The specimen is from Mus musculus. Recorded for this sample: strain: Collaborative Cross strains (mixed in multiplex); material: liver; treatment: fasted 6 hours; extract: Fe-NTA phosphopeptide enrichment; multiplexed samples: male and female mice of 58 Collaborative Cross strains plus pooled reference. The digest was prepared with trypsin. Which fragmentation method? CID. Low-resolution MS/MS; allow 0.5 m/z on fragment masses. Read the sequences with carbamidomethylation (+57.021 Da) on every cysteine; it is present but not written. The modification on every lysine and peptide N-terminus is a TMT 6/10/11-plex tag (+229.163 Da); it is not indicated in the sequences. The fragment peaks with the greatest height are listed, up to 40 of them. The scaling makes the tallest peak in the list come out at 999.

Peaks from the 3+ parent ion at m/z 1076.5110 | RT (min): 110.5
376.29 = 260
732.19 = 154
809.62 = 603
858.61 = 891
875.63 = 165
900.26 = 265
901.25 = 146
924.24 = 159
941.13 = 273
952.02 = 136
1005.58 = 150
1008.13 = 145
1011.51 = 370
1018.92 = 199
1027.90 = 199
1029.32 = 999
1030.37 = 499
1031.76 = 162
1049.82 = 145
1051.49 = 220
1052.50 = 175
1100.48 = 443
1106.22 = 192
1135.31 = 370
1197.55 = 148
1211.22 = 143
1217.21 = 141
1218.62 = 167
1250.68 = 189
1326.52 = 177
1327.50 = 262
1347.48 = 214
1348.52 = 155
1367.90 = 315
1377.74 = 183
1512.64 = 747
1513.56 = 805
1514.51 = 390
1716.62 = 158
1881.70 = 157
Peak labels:
1029.32 b7+
858.61 y13++
1513.56 y11-H2O+
1512.64 b12+
809.62 y12++ or y13-H3PO4++
1030.37 b7+ iso1
1100.48 y18++
1514.51 y11-H2O+ iso1
1135.31 b19++
1011.51 b7-H2O+
941.13 b16++
900.26 b6+
376.29 y1+
1051.49 y17++
1347.48 y9+
1106.22 y7+
1377.74 b24-H3PO4++
1326.52 b10+
875.63 b15-H2O++
1348.52 y9+ iso1
732.19 y5-H3PO4+
1197.55 b9+
901.25 b6+ iso1
Call: GSYVTYEPAEGEPSAILQM[+15.9949]ETDS[+79.9663]AK, 55% or GSYVTYEPAEGEPSAILQM[+15.9949]ET[+79.9663]DSAK, 30% or GSYVTYEPAEGEPS[+79.9663]AILQM[+15.9949]ETDSAK, 5%
Protein: Small cell adhesion glycoprotein (Smagp, Q99KC7); Protein's organism: Mus musculus; Measured neutral mass: 3226.511 Da